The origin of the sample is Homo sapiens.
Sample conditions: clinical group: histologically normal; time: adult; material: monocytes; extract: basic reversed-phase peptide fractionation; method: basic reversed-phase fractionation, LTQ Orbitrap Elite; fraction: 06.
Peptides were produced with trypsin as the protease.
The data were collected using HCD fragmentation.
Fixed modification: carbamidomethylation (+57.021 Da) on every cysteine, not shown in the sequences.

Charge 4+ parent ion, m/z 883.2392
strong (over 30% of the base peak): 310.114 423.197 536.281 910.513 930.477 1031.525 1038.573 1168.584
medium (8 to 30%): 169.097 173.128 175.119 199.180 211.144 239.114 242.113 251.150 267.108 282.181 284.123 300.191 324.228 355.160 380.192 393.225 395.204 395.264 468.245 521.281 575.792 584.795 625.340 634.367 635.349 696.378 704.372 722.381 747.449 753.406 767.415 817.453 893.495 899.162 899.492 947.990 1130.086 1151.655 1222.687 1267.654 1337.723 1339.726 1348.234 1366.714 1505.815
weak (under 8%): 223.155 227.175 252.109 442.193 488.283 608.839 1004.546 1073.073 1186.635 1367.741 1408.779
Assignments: y1 +R = 175.12, y4 +ALE = 488.28, y5 +H = 625.34, y6 +A = 696.38, y7 +A = 767.42, y8 +Y = 930.48, y9 +T = 1031.53, y10 +H = 1168.58, y10^2 = 584.80, y11 +V = 1267.65, y12 +V = 1366.71, y17^2 = 947.99, y20^2 +NHL = 1130.09, y21^2 +I = 1186.64, y24^2 +PLL = 1348.23, y24^3 = 899.16, b2 +(+43.01)-EH = 310.11, b3 +L = 423.20, b4 +L = 536.28, b5 +V = 635.35, b6 +S = 722.38, b28^3 = 1038.57, y10-H2O^2 = 575.79, y24-NH3^2 = 1339.73, b6-H2O = 704.37, b7-H2O = 817.45, b25-H2O^2 = 1408.78, a3 = 395.20, LL-CO internal = 199.18, IP internal = 211.14, HL-CO internal = 223.16, LL internal = 227.18, HT internal = 239.11, HL internal = 251.15, NH internal = 252.11, LVS-H2O internal = 282.18, LVS internal = 300.19, IPL internal = 324.23, AHAL internal = 393.23, y24^3 iso1 = 899.49
Peptide candidates:
#1 (+43.01)-EHLLVSIPLLINHLQAESIVVHTYAAHALER	0.99
Modified residues: carbamylation on the N-terminus; Formula: C160H257N45O45; Theoretical neutral mass: 3528.9205 Da; Precursor error: +2.0 ppm; Share of listed intensity explained: 71%; Cleavages seen: 20 of 30; From protein: Exportin-2 (CSE1L, P55060); Taxon: Homo sapiens; Precursor neutral mass: 3528.928 Da